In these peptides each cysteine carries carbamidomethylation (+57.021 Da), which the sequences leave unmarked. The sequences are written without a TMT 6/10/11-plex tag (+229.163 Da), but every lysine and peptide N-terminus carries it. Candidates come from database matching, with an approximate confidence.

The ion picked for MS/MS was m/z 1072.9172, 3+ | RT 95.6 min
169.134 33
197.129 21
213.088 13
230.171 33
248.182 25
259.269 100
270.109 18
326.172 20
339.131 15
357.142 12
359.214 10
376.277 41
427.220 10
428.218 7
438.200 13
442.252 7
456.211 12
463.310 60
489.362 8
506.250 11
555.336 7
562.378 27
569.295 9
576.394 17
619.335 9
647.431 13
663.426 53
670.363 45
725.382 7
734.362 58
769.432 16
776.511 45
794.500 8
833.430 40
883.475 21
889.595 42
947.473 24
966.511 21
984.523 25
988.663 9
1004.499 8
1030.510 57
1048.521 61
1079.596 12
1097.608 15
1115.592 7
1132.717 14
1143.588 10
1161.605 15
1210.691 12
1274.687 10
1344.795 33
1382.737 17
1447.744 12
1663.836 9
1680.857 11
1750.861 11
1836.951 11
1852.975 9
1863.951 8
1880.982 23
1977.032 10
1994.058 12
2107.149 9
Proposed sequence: EM[Oxidation]IDVNTIIGDPVETPDGSVILTVSK - 99%
Molecular formula: C135[13C]8H240N30[15N]2O48S
Calculated mass: 3215.7253 Da
Mass error: +1.4 ppm
Backbone bonds with an ion: 18 of 25
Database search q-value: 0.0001
Protein: Uncharacterized spore protein YtfJ (ytfJ, O34806)
Residues: 19-44
Taxon: Bacillus subtilis
Precursor neutral mass: 3215.730 Da
Peak labels:
- internal PV-CO, 169.13
- internal PV, 197.13
- internal DP, 213.09
- intact tag, 230.17
- internal GDP, 270.11
- internal PVE, 326.17
- internal PDGS, 357.14
- b1, 359.21
- y1, 376.28
- internal PVET, 427.22
- b2-CH4SO, 442.25
- internal PDGSV, 456.21
- y2, 463.31
- b2, 506.25
- b3-CH4SO, 555.34
- y3, 562.38
- internal PDGSVI, 569.30
- b3, 619.34
- y4, 663.43
- b4-CH4SO, 670.36
- b4, 734.36
- b5-CH4SO, 769.43
- y5, 776.51
- b5, 833.43
- b6-CH4SO, 883.48
- y6, 889.60
- b6, 947.47
- b7-CH4SO, 984.52
- y7, 988.66
- b7-H2O, 1030.51
- b7, 1048.52
- b8-CH4SO, 1097.61
- y9, 1132.72
- b8-H2O, 1143.59
- b8, 1161.61
- b9-CH4SO, 1210.69
- b9, 1274.69
- y11, 1344.80
- b11-CH4SO, 1382.74

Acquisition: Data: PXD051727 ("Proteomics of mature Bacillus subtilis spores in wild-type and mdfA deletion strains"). The sample under study is from Bacillus subtilis PY79. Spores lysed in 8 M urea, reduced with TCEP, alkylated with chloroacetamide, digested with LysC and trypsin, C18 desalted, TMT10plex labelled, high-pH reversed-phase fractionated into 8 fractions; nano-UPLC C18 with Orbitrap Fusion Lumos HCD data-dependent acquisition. The sample: strain: PY79; material: mature spores; extract: high pH reversed-phase peptide fraction; fraction: 4. Digestion was done with trypsin.